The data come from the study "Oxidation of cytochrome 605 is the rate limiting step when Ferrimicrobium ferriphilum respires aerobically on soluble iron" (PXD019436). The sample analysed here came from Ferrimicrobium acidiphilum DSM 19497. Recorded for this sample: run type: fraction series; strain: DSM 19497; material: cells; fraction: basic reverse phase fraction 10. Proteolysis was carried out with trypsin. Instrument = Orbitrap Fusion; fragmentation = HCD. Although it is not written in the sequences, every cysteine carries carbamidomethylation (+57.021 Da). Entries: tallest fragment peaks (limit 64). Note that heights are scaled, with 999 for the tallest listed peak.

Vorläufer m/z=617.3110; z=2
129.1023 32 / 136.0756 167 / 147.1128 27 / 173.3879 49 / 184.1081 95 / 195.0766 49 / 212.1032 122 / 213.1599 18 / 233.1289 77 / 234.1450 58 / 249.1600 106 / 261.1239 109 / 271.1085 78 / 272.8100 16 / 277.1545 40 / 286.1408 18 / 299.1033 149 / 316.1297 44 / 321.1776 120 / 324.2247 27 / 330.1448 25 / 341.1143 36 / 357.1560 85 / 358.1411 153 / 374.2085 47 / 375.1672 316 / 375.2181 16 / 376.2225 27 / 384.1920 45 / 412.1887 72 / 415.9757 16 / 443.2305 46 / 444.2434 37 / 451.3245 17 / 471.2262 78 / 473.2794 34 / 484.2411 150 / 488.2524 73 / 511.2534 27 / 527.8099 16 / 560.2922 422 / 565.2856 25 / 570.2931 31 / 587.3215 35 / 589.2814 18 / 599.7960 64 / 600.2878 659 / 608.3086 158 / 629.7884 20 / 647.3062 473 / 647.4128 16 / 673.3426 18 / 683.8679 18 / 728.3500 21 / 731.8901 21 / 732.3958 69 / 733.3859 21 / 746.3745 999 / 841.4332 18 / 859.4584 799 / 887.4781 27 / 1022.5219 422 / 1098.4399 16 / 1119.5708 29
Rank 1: NPYIVYYSSK
Est. probability: 0.99
Other candidates: n/a
Modified residues: none
Calculated mass: 1232.6077 Da
Intensity explained: 75%
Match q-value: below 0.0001
Protein: Chaperonin GroEL (groEL2, A0A0D8FX83)
Protein's organism: Ferrimicrobium acidiphilum
Neutral mass: 1232.607 Da
Peak labels:
129.1023 → y1-H2O
136.0756 → imm Y
147.1128 → y1
184.1081 → a2
195.0766 → b2-NH3
212.1032 → b2
213.1599 → int. IV
233.1289 → int. PY-CO
234.1450 → y2
249.1600 → int. YI-CO
261.1239 → int. PY
277.1545 → int. YI
321.1776 → y3
357.1560 → b3-H2O
358.1411 → b3-NH3
374.2085 → int. PYI
375.1672 → b3
376.2225 → int. YIV
471.2262 → b4-NH3
473.2794 → int. PYIV
484.2411 → y4
488.2524 → b4
560.2922 → y9^2
570.2931 → b5-NH3
587.3215 → b5
608.3086 → prec-H2O^2
647.3062 → y5
746.3745 → y6
859.4584 → y7
1022.5219 → y8
1119.5708 → y9